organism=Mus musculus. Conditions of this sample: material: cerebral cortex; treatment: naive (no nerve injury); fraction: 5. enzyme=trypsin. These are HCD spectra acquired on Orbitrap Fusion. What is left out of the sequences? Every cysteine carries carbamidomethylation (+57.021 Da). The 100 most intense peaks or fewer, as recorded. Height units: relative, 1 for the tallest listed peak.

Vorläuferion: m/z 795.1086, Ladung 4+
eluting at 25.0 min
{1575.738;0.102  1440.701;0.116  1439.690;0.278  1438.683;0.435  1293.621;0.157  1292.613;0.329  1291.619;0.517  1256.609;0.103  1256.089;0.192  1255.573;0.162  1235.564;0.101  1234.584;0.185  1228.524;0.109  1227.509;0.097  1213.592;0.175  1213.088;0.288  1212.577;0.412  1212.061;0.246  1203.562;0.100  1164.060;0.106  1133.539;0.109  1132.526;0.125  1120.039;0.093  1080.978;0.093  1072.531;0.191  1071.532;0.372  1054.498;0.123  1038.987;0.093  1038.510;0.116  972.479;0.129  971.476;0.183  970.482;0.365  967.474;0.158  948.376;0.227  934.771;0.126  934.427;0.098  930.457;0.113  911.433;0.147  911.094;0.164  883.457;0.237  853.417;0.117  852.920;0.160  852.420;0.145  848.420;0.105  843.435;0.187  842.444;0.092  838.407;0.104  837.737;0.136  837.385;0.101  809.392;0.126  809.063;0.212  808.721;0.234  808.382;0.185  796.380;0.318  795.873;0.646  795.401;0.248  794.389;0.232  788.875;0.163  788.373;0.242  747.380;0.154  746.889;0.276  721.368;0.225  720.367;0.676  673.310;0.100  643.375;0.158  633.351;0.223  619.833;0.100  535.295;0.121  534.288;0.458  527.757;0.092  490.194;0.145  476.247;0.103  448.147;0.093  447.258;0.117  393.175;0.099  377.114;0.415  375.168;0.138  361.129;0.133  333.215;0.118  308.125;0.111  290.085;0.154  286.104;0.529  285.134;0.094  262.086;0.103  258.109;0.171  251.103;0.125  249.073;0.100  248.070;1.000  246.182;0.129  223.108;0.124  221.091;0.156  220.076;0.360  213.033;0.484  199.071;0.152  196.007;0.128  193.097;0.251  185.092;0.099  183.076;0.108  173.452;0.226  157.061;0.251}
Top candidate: SCEAGYSPSYKEDKHFGYTSYSVSNSVK
Confidence: almost certain, 99%
Other contenders: n/a
PTMs: only the fixed ones
Chemical formula: C139H201N35O49S
Monoisotopic mass: 3176.4033 Da
Precursor mass error: +0.6 ppm
Bond coverage: 20 of 27
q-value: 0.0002
Source protein: Cathepsin B (Ctsb, P10605)
Protein's organism: Mus musculus
Matched peaks: 248.070 [b2], 1291.619 [y12], 534.288 [y5], 1438.683 [y13], 377.114 [b3], 1071.532 [y10], 970.482 [y9], 220.076 [a2], 1292.613 [y12 iso1], 1439.690 [y13 iso1], 193.097 [GY-CO internal], 1212.061 [y21^2+], 788.373 [y14^2+], 883.457 [y8], 808.721 [y21^3+ iso1], 633.351 [y6], 809.063 [y21^3+ iso2], 1072.531 [y10 iso1], 808.382 [y21^3+], 1234.584 [y11], 258.109 [EAG internal], 788.875 [y14^2+ iso1], 1255.573 [y22^2+], 852.920 [y15^2+ iso1], 1293.621 [y12 iso2], 221.091 [GY internal], 852.420 [y15^2+], 246.182 [y2], 809.392 [y21^3+ iso3], 251.103 [YS internal], 223.108 [YS-CO internal], 1054.498 [y10-NH3], 535.295 [y5 iso1], 333.215 [y3], 853.417 [y15^2+ iso2], 447.258 [y4], 1038.510 [y18^2+], 1440.701 [y13 iso2], 308.125 [GYS internal], 476.247 [PSYK internal], 1575.738 [y14], 837.385 [y22^3+], 249.073 [b2 iso1], 1203.562 [y21-NH3^2+], 185.092 [SP internal], 934.427 [y25^3+], 285.134 [HF internal], 1120.039 [y19^2+], 448.147 [b4], 527.757 [y10-NH3^2+]